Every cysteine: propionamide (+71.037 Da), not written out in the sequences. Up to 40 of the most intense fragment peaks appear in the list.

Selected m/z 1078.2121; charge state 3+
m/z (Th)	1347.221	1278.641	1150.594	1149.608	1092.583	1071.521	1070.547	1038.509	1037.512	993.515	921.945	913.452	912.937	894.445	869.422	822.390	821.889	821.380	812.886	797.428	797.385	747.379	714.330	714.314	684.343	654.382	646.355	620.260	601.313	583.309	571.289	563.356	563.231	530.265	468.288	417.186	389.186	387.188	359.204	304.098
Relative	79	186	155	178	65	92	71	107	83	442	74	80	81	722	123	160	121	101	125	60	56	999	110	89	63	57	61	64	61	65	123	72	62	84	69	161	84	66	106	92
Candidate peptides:
#1 CELIN[Ammonia-loss]GIEDESVALTLSLEGVVFPYQPSR - very low, 35%
Neutral mass: 3231.614 Da
Assignments:
359.204  y3
747.379  y6
894.445  y7
993.515  y8
1092.583  y9
1149.608  y10
1278.641  y11
304.098  b2
417.186  b3
530.265  b4
797.385  b7
389.186  a3
387.188  internal ESVA

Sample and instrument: Sample from Homo sapiens. Pathological Tau was isolated from post-mortem brains of people with different tauopathies (Alzheimer disease, familial AD, chronic traumatic encephalopathy, corticobasal degeneration, Pick's disease, progressive supranuclear palsy, dementia with Lewy bodies) and healthy controls to map disease-specific post-translational modifications. This subset holds data-dependent acquisition runs of sarkosyl-insoluble Tau fractions from Alzheimer disease and chronic traumatic encephalopathy cases. The sample: material: cerebral cortex; clinical group: chronic traumatic encephalopathy; extract: sarkosyl-insoluble fraction. Proteins were proteolysed with trypsin. The mass spectrometer used for acquisition was timsTOF Pro.